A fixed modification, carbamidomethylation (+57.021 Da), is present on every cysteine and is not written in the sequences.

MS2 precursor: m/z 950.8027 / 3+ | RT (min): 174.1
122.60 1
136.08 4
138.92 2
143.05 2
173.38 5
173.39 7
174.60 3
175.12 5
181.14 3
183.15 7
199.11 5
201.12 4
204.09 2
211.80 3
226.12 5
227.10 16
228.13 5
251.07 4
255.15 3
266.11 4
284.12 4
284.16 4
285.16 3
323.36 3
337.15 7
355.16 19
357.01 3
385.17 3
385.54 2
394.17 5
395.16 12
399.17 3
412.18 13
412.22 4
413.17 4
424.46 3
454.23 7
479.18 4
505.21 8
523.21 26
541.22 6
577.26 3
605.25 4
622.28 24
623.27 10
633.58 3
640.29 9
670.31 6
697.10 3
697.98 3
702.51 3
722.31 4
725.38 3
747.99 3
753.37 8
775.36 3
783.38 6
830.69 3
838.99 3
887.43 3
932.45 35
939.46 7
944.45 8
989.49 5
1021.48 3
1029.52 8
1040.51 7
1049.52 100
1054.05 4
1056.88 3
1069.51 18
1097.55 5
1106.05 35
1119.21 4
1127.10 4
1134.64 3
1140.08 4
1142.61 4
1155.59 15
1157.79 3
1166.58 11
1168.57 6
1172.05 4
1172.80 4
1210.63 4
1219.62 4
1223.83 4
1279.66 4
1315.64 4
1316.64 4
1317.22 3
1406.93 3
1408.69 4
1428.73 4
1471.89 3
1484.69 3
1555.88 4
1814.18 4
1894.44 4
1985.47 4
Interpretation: EGPEQVIPINSEELFVHPLWNRSC (secure)
Calculated monoisotopic mass: 2849.3807 Da | Share of listed intensity explained: 64% | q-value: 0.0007 | Precursor neutral mass: 2849.386 Da | Order not fixed by the main ion series: E1-P3, P8-I9, S11-E13, P18-L19, W20-C24
Peaks accounted for: {"199.11": "int(PE-CO)", "227.10": "int(PE)", "228.13": "int(QV)", "266.11": "b3-H2O", "284.12": "b3", "337.15": "int(PEQ-H2O)", "355.16": "int(PEQ)", "385.17": "a4", "395.16": "b4-H2O", "412.18": "int(GPEQ)", "413.17": "b4", "454.23": "int(PEQV)", "523.21": "b5-H2O", "541.22": "b5", "622.28": "b6-H2O", "623.27": "b6-NH3", "640.29": "b6", "670.31": "int(PINSEE)", "722.31": "y5", "725.38": "a7", "753.37": "b7", "887.43": "y14^2", "932.45": "y7", "944.45": "y15^2", "1040.51": "y17-H2O^2", "1049.52": "y17^2", "1069.51": "y8", "1097.55": "y18-NH3^2", "1106.05": "y18^2", "1155.59": "y19^2", "1168.57": "y9", "1210.63": "y20-H2O^2", "1219.62": "y20^2", "1315.64": "y10", "1316.64": "y10 M+1", "1428.73": "y11"}

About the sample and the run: Sample conditions: organism: human gut microbiota; material: fecal microbes (stool). Protein digestion was performed with trypsin. Mass spectrometer Orbitrap Fusion, fragmentation HCD.